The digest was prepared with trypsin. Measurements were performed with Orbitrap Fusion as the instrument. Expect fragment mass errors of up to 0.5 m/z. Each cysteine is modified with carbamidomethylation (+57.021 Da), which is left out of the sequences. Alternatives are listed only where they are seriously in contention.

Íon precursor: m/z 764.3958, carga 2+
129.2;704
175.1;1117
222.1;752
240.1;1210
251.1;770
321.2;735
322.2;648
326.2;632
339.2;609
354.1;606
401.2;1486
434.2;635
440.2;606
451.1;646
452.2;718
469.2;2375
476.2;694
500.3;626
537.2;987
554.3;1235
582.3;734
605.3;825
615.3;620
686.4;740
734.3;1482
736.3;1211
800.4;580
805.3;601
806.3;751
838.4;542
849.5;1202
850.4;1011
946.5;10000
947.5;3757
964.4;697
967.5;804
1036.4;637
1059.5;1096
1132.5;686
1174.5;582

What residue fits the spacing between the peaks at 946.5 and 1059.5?
Spacing 113.0 -> leucine or isoleucine (L/I), residue mass 113.1.

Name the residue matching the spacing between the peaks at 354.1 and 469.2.
Taking the difference yields 115.1, in agreement with aspartate (D), residue mass 115.0.

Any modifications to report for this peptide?
Yes. To report: cyclisation to pyroglutamate on the N-terminus.

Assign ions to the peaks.
y1	175.1
b2-H2O	222.1
b2	240.1
a3	326.2
b3	354.1
b4-H2O	451.1
b4-NH3	452.2
b4	469.2
y4	476.2
a5	554.3
b5	582.3
y5	605.3
y6	736.3
y7	849.5
y8	946.5
y8 isotope	947.5
y9	1059.5
y10	1174.5

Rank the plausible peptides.
[Gln->pyro-Glu]-QKNDLPLMELTSR
Confidence: 0.99
Alternative assignments: none close